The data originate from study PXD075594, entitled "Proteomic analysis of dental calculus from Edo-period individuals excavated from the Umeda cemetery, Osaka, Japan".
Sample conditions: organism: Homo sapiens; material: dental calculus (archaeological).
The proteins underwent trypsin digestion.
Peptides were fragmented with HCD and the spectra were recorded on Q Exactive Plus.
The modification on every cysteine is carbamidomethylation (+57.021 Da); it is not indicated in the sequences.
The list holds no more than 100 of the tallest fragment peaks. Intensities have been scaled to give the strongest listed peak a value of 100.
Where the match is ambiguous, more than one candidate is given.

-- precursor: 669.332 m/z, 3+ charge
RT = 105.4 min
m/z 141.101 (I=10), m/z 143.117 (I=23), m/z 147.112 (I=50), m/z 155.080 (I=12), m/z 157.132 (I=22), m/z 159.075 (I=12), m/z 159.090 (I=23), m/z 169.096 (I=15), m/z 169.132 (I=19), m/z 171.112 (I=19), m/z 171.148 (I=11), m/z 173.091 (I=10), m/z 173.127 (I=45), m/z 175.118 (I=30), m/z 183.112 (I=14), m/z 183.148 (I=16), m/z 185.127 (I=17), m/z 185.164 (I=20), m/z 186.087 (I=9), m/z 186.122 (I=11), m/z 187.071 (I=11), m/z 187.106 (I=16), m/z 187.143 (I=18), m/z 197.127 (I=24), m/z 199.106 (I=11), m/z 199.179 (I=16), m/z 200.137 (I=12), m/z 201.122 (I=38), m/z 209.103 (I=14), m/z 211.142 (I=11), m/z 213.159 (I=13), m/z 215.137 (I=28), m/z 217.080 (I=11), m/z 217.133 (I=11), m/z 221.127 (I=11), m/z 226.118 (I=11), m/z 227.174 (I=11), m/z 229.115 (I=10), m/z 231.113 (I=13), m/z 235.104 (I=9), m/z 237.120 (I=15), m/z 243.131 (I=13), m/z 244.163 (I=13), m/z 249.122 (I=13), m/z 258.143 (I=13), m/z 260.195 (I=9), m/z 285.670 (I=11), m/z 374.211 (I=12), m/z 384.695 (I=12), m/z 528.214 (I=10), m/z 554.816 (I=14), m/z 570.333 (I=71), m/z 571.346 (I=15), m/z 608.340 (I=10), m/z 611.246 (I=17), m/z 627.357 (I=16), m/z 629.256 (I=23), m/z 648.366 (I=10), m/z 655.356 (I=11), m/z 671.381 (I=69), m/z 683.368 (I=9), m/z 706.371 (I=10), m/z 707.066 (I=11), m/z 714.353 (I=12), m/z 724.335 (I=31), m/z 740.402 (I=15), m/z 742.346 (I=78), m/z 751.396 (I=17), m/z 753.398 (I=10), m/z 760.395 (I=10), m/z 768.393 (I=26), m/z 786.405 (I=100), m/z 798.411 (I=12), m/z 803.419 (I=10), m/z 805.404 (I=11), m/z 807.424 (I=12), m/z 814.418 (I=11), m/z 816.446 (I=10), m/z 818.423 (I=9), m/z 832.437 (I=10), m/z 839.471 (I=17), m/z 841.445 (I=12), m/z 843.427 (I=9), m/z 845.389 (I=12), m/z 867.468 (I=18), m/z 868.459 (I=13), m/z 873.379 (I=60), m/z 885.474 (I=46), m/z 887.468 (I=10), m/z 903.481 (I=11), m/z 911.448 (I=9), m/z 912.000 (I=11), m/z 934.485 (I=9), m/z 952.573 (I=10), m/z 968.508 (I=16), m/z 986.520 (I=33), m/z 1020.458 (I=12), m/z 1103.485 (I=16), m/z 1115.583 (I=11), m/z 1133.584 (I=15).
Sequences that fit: {"HAGFDTLMFTVDTPVAGAR": "firm"}
PTMs: none | Elemental formula: C89H136N24O27S | Calculated monoisotopic mass: 2004.9727 Da | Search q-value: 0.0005 | Measured neutral mass: 2004.974 Da | Residues whose order the peaks leave open: H1-A2, G3-D5, P14-V15, A16-A18
Assigned peaks: {"y8": 786.405, "b7": 742.346, "y6": 570.333, "y7": 671.381, "b8": 873.379, "y9": 885.474, "int TV-CO": 173.127, "int TV": 201.122, "y10": 986.520, "b7-H2O": 724.335, "y1": 175.118, "int TL": 215.137, "y8-H2O": 768.393, "int PV": 197.127, "b6": 629.256, "int VA-CO": 143.117, "int VA": 171.112, "int PV-CO": 169.132, "int TL-CO": 187.143, "y9-H2O": 867.468, "b6-H2O": 611.246, "y10-H2O": 968.508, "b10-H2O": 1103.485, "y11": 1133.584, "int TV-H2O": 183.112, "b2": 209.103, "int FT": 249.122, "int FT-H2O": 231.113, "y9-NH3": 868.459, "a8": 845.389, "a7": 714.353, "b9": 1020.458, "y8-H2O(2+)": 384.695, "y4": 374.211, "int FT-CO": 221.127, "y6(2+)": 285.670, "int TP": 199.106, "int DT": 217.080, "y11-H2O": 1115.583, "b5": 528.214}